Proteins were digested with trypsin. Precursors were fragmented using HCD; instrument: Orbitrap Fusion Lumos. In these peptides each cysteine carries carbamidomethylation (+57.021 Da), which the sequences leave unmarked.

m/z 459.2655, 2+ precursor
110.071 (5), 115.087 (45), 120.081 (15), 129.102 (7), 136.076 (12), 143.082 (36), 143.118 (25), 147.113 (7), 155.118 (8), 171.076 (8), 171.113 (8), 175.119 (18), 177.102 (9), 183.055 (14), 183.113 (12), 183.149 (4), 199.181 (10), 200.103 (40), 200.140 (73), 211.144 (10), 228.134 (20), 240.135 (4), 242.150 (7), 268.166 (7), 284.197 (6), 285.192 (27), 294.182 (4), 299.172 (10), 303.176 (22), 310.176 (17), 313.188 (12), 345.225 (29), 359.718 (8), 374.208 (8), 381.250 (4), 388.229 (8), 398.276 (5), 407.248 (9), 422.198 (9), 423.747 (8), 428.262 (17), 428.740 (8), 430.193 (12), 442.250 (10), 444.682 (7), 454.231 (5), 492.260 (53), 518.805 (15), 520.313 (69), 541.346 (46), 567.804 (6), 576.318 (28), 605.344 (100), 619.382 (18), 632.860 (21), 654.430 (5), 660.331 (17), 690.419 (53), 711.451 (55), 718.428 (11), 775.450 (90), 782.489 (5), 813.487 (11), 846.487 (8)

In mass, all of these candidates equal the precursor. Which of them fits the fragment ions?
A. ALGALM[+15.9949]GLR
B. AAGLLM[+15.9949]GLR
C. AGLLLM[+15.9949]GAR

Candidate B, AAGLLM[+15.9949]GLR. The matched b and y ions number 9 for A, 14 for B and 5 for C.

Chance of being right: 99%
Identified fragments:
y1	175.119
y3	345.225
y4	492.260
y5	605.344
y5^2	303.176
y6	718.428
y6^2	359.718
y7	775.450
y7^2	388.229
y8	846.487
y8^2	423.747
b2	143.082
b3	200.103
b4	313.188
y4-CH4SO	428.262
y5-CH4SO	541.346
y6-CH4SO	654.430
y7-CH4SO	711.451
y8-CH4SO	782.489
a2	115.087
a4	285.192
internal AGL	242.150
internal GLL	284.197
internal LLM[+15.9949]	374.208